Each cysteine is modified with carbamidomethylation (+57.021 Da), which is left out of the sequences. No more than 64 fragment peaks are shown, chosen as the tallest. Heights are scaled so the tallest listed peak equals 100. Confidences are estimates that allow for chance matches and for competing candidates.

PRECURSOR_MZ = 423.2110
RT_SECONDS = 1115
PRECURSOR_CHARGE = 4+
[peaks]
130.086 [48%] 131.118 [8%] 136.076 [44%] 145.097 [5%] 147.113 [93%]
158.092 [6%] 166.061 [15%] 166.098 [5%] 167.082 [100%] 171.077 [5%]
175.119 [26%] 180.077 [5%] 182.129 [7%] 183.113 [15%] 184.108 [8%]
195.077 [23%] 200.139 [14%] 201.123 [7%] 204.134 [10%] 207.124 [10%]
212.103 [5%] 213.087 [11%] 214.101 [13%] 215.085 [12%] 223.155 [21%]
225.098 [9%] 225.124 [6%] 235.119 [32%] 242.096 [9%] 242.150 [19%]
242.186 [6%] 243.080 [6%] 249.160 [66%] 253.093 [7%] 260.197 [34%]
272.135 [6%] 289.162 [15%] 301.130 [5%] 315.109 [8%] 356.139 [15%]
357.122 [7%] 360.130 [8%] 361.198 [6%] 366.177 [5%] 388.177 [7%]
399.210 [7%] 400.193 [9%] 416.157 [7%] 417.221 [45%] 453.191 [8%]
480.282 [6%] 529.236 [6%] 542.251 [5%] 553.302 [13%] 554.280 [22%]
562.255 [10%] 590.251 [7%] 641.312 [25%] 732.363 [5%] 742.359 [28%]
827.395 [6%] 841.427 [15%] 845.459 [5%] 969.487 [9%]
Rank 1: QMNPHIQVTSHQNR
Match confidence: almost certain
Lower-ranked matches: none
Precursor mass error: -1.0 ppm; Explained intensity: 26%; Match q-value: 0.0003; Protein: Ubiquitin-like modifier-activating enzyme 1 (UBA1, A0A9L0SGW6); Position in protein: 498-511; Precursor neutral mass: 1688.815 Da
Assignments:
mz,ion
417.22,y3+
742.36,y6+
175.12,y1+
641.31,y5+
554.28,y4+
356.14,b3-H2O+
841.43,y7+
289.16,y2+
242.10,b2-H2O+
969.49,y8+
400.19,y3-NH3+
453.19,b4-H2O+
357.12,b3-NH3+
590.25,b5-H2O+
399.21,y3-H2O+
243.08,b2-NH3+
158.09,y1-NH3+
272.14,y2-NH3+

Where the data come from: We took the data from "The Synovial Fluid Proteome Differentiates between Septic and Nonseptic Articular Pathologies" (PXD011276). The biological source of the sample is Equus caballus. Experimental condition: material: synovial fluid; health: healthy; collection: post mortem, abattoir; extract: ProteoMiner low-abundance protein enrichment, on-bead tryptic digest. The proteins underwent trypsin digestion. Mass spectrometer used: Q Exactive.